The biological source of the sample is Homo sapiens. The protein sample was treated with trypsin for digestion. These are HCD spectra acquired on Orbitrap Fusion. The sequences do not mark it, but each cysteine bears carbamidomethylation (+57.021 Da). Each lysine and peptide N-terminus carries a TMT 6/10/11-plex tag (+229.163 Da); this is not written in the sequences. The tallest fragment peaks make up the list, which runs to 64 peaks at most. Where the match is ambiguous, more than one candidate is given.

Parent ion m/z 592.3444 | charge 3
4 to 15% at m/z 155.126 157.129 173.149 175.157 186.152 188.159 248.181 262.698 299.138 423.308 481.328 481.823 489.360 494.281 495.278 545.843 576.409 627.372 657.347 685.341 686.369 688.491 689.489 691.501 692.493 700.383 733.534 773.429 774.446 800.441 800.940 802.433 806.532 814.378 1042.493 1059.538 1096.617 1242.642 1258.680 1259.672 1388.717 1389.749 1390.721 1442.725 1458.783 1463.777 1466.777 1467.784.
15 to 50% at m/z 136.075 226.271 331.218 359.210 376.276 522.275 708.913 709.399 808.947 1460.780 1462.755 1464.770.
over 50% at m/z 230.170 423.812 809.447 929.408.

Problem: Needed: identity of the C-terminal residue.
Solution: That is lysine (K).

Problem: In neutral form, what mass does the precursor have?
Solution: In daltons, 1774.011, from (m/z − 1.00728) × 3.

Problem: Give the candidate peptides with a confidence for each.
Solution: EYYEDIKK (very strong)

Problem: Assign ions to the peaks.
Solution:
Imm-Y: 136.075
whole tag: 230.170
a1: 331.218
b1: 359.210
y1: 376.276
y3^2: 423.812
y4^2: 481.328
a2: 494.281
b2: 522.275
y5^2: 545.843
y6^2: 627.372
a3: 657.347
b3: 685.341
b7^2: 700.383
y7^2: 708.913
y2: 733.534
b4: 814.378
b5: 929.408
b6: 1042.493